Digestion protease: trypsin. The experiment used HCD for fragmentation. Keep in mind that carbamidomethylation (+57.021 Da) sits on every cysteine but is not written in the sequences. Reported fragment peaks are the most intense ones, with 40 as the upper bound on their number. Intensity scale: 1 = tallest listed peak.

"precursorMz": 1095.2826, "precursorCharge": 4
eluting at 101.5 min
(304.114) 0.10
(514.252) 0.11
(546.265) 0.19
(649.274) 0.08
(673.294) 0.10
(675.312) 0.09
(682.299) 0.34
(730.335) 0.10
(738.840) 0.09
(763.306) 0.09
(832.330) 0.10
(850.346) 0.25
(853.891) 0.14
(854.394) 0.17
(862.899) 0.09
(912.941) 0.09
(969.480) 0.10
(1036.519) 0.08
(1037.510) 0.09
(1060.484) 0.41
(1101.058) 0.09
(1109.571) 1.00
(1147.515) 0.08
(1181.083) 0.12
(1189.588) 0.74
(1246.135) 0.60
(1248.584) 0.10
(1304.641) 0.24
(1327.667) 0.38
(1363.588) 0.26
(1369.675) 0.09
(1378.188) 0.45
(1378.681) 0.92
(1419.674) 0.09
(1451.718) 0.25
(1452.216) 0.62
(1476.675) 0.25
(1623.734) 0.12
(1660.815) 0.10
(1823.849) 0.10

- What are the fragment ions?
  546.265	y4
675.312	y5 +E
1304.641	y10
1419.674	y11 +D
1660.815	y13 +QI
1823.849	y14 +Y
1109.571	y18^2
1189.588	y19^2 +C
1246.135	y20^2 +L
1327.667	y21^2 +Y
1378.188	y22^2 +T
1451.718	y23^2 +F
649.274	b6
763.306	b7 +N
850.346	b8 +S
1060.484	b10 +PI
1147.515	b11 +S
1363.588	b13 +TD
682.299	b13^2
1476.675	b14 +L
738.840	b14^2
1623.734	b15 +F
862.899	b16^2 +T
1101.058	y18-NH3^2
1181.083	y19-NH3^2
1369.675	y22-NH3^2
832.330	b8-H2O
673.294	b13-H2O^2
730.335	b14-NH3^2
853.891	b16-H2O^2
854.394	b16-NH3^2
304.114	internal STD
514.252	internal PISTD
1378.681	y22^2 M+1
1452.216	y23^2 M+1

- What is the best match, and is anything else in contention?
  YYGHGANSPISTDLFTYLCPALLYQIDSRLCIEHFDK (99%)

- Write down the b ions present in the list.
  b6, b7, b8, b10, b11, b13, b14, b15 and b16.

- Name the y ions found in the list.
  y4, y5, y10, y11, y13, y14, y18, y19, y20, y21, y22 and y23.

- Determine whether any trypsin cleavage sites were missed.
  Missed sites: 1, after R29.

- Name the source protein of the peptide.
  Zinc transporter ZIP10 (SLC39A10, Q9ULF5), residues 346 to 382.